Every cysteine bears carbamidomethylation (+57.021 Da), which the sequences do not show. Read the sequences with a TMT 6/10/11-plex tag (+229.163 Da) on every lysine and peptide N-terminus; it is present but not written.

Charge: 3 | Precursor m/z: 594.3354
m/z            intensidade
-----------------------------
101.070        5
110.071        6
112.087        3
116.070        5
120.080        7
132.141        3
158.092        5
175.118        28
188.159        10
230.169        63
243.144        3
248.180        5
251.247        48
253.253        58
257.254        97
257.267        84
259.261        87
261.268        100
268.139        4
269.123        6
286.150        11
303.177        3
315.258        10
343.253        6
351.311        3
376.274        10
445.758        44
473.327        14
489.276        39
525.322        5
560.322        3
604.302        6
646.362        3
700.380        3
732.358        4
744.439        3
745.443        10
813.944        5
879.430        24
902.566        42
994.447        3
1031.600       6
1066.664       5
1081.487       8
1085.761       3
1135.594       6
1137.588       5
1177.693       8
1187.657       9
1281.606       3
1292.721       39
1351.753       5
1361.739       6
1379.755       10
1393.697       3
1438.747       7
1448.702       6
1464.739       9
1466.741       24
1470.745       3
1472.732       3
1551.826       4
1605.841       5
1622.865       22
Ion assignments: {"y1": 175.118, "y2": 303.177, "y4": 489.276, "y5": 604.302, "y6": 732.358, "y7": 879.430, "y8": 994.447, "y9": 1081.487, "y10": 1438.747, "b1": 343.253, "b4": 902.566, "b5 2+": 525.322, "b6": 1177.693, "b7": 1292.721, "b8": 1379.755, "y1-NH3": 158.092, "y2-NH3": 286.150, "b8-H2O": 1361.739, "a1": 315.258, "a8": 1351.753, "int KSD": 560.322, "immonium Q": 101.070, "immonium R-NH3": 112.087, "immonium F": 120.080, "whole tag": 230.169}
Candidate: LKSDFQDSVQR
Reliability: 99%
Competing matches: none in contention
Elemental formula: C72[13C]8H131N19[15N]2O24
Precursor mass error: -2.3 ppm
Intensity explained: 33%
Cleavages seen: 10 of 10
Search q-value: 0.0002
Measured neutral mass: 1779.984 Da
Order taken from the database: none

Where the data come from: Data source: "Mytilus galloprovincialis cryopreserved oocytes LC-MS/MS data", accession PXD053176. The sample material stems from Mytilus galloprovincialis. Recorded for this sample: material: oocytes; multiplexed conditions: seawater control, DMSO 1.5 M, ethylene glycol 1.5 M, each cryoprotectant with flash freezing or monitored slow freezing; fraction: 5. Proteolysis: trypsin. What were the spectra measured on? LTQ Orbitrap Elite.